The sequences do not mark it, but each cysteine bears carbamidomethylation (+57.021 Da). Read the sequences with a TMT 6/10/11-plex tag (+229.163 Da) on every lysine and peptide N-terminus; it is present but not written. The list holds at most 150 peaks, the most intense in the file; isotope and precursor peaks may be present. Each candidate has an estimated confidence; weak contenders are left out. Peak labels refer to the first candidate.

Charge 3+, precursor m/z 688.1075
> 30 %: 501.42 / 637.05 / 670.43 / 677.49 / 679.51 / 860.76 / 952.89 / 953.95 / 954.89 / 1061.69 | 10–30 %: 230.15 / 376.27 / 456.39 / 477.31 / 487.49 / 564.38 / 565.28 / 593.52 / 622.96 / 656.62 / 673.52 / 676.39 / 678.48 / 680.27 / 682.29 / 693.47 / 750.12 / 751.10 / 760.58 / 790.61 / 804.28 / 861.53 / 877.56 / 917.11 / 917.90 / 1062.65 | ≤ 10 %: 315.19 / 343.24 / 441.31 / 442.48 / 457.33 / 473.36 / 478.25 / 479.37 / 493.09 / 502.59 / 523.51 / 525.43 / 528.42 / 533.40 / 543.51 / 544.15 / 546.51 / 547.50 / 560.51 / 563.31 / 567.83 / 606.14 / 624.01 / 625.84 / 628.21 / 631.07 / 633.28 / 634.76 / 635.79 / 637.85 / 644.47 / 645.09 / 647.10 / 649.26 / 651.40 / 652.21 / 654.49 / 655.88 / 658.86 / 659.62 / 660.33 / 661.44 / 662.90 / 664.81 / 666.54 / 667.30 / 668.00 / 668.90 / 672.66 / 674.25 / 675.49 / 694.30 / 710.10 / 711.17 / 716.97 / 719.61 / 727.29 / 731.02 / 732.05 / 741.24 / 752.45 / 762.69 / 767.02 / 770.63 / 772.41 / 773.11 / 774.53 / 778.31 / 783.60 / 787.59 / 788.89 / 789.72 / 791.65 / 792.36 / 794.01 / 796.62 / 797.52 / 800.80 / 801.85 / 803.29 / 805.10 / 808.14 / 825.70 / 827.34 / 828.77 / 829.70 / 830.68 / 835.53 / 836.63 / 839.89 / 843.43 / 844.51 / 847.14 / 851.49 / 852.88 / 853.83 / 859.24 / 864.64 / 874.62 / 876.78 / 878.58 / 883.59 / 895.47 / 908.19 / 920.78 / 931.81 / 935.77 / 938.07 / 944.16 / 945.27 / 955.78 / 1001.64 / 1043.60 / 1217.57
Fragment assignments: b1 (343.24), y1 (376.27), b2 (456.39), b2 isotope (457.33), y2 (477.31), b5++ (501.42), b3-H2O (525.43), b3 (543.51), y3 (564.38), y3 isotope (565.28), b7++ (593.52), b8++ (637.05), b4 (644.47), y4 (677.49), y4 isotope (678.48), precursor-H2O+++ (682.29), b9++ (693.47), y9++ (710.10), b10++ (750.12), y10++ (760.58), y5 (790.61), y5 isotope (791.65), y11++ (804.28), y12++ (860.76), y6 (877.56), y6 isotope (878.58), b5 (1001.64), y8 (1061.69), y8 isotope (1062.65)
ID: LLSTKPSSIISTK
Confidence: 99%
Alternatives: none
PTMs: only the fixed ones | Theoretical neutral mass: 2061.3018 Da | Precursor mass error: -0.5 ppm | Matched intensity: 36% | Bonds covered: 11 of 12 | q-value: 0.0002 | Precursor neutral mass: 2061.301 Da | Order not fixed by the main ion series: P6-S7

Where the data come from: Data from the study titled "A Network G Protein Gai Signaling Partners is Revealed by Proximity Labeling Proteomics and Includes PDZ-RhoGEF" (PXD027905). The origin of the sample is Homo sapiens. Digestion was done with trypsin. The fragmentation method was CID, and the measurements were made on Orbitrap Fusion. Fragments were measured at unit resolution, so match them within 0.5 m/z.